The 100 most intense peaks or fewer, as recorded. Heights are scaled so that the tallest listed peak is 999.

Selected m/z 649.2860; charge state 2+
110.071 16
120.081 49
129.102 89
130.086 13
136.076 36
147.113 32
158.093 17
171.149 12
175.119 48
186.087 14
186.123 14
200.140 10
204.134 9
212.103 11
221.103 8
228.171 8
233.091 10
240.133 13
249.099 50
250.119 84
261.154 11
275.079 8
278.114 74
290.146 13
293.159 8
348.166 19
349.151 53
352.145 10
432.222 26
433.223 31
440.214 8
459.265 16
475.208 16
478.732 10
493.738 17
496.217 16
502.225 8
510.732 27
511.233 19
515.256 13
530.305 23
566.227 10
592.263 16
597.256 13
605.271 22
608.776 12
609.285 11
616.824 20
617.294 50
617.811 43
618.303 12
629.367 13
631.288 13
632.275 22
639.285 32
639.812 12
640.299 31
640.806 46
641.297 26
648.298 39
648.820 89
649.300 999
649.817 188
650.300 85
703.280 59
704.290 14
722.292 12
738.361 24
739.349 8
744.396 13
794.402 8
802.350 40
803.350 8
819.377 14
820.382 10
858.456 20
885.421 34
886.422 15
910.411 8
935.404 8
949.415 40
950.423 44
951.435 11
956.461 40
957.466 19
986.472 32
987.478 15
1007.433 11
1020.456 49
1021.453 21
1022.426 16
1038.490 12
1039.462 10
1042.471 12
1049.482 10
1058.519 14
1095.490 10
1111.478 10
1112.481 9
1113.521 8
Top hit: NYAFVHM[+15.9949]EDR
Match confidence: confident
Theoretical neutral mass: 1296.5557 Da
Error: +1.3 ppm
Intensity explained: 27%
Fragment ions:
- 110.07: imm(H)
- 120.08: imm(F)
- 136.08: imm(Y)
- 158.09: y(1)-NH3
- 175.12: y(1)
- 250.12: a(2)
- 278.11: b(2)
- 290.15: y(2)
- 349.15: b(3)
- 352.15: y(5)++
- 475.21: y(7)++
- 478.73: y(8)-CH4SO++
- 496.22: b(4)
- 502.23: y(8)-NH3++
- 510.73: y(8)++
- 511.23: y(8)++ 13C
- 566.23: y(4)
- 592.26: y(9)++
- 639.29: y(5)-CH4SO
- 703.28: y(5)
- 802.35: y(6)
- 803.35: y(6) 13C
- 885.42: y(7)-CH4SO
- 886.42: y(7)-CH4SO 13C
- 949.42: y(7)
- 950.42: y(7) 13C
- 956.46: y(8)-CH4SO
- 957.47: y(8)-CH4SO 13C
- 1020.46: y(8)
- 1021.45: y(8) 13C

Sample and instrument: The sample material stems from Scophthalmus maximus. Experimental condition: material: liver lipid droplets; time: 48 hours post-injection; treatment: PBS injection (control). The digest was prepared with trypsin. Instrument: Q Exactive HF; fragmentation: HCD.